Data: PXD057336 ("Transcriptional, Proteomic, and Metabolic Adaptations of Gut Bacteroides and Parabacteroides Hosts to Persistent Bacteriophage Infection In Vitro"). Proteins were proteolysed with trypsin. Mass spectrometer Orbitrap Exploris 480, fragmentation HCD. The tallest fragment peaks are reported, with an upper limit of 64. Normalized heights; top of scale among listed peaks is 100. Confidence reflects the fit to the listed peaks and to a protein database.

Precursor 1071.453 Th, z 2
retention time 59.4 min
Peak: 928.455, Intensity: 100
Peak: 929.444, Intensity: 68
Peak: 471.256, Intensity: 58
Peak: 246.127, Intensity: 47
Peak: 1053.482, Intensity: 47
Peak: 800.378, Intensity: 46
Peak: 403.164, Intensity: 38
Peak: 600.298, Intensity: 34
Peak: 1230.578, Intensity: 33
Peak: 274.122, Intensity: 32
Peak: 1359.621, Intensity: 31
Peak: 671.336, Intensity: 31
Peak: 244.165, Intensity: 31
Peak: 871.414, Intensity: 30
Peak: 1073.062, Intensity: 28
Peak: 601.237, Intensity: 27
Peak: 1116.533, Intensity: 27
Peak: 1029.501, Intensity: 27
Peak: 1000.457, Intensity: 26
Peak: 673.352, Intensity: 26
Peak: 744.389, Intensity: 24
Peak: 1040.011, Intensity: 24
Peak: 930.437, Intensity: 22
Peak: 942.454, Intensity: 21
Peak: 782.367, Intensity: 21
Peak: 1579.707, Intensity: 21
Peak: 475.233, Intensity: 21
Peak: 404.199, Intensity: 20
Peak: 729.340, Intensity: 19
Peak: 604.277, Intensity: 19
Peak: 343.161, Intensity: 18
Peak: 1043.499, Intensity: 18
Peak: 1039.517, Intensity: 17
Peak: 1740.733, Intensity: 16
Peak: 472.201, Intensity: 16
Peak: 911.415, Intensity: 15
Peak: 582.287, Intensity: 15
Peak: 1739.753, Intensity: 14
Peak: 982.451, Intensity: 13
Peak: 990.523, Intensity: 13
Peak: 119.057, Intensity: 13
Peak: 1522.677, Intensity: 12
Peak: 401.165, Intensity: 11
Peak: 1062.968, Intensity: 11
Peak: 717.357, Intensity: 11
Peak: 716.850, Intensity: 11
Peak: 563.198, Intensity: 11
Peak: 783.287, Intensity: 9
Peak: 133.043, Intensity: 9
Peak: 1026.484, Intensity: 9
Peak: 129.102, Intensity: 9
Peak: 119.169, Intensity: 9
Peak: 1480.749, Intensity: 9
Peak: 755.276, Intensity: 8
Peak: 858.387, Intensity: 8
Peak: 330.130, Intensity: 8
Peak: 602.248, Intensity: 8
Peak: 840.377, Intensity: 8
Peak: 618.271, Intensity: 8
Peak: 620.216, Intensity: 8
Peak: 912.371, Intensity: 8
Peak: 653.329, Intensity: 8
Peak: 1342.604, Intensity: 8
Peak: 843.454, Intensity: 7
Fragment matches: y2 +PK = 244.165; y3 +C[+57.0215] = 404.199; y4 +A = 475.233; y5 +E = 604.277; y6 +L = 717.357; y8 +PN = 928.455; y9 +T = 1029.501; y10 +S = 1116.533; y11 +N = 1230.578; y12 +E = 1359.621; y13 +Y = 1522.677; y14 +G = 1579.707; y15 +C[+57.0215] = 1739.753; b2 +C[+57.0215]L = 274.122; b3 +E = 403.164; b4 +C[+57.0215] = 563.198; b5 +G = 620.216; b6 +Y = 783.287; y1-18 = 129.102; y12-17 = 1342.604; a1 = 133.043; a2 = 246.127
Putative IDs:
#1 C[+57.0215]LEC[+57.0215]GYENSTPNLEAC[+57.0215]PK (prob. 0.99)
Formula: C87H136N24O33S3; Calculated mass: 2140.8864 Da; Bond coverage: 14 of 17; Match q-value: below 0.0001; Measured neutral mass: 2140.891 Da; Order taken from the database: C1-L2, P11-N12, P17-K18